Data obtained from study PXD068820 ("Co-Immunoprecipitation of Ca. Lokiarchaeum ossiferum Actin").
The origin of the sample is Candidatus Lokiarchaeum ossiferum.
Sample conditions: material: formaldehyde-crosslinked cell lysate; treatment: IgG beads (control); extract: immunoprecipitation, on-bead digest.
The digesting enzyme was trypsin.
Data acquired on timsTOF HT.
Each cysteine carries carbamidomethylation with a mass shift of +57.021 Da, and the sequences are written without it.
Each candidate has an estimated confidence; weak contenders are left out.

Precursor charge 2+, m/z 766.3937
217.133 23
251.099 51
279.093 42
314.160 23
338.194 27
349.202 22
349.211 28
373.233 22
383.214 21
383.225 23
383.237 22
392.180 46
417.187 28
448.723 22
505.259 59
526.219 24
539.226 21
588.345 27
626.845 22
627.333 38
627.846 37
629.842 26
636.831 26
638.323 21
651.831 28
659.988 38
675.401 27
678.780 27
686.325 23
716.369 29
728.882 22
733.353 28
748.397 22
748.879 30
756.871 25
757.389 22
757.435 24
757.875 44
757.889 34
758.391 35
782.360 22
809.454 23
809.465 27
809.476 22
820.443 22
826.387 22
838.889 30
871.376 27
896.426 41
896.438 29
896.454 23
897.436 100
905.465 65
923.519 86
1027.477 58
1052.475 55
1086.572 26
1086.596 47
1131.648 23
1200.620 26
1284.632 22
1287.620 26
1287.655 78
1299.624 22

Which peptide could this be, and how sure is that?
PFSNYNFSIITTK
Probability correct: 99%

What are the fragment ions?
349.211 [y3], 809.476 [y7], 923.519 [y8], 1086.572 [y9], 1200.620 [y10], 1287.655 [y11], 1284.632 [b11], 1052.475 [b9-H2O], 217.133 [a2], 757.389 [p-H2O++], 757.875 [p-NH3++], 539.226 [int(NYNF)], 757.889 [p-H2O++ M+1], 758.391 [p-H2O++ M+2]

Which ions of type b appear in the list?
b11.

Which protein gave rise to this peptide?
YjbQ family protein (NEF87_000374, A0ABY6HND9), residues 2 to 14.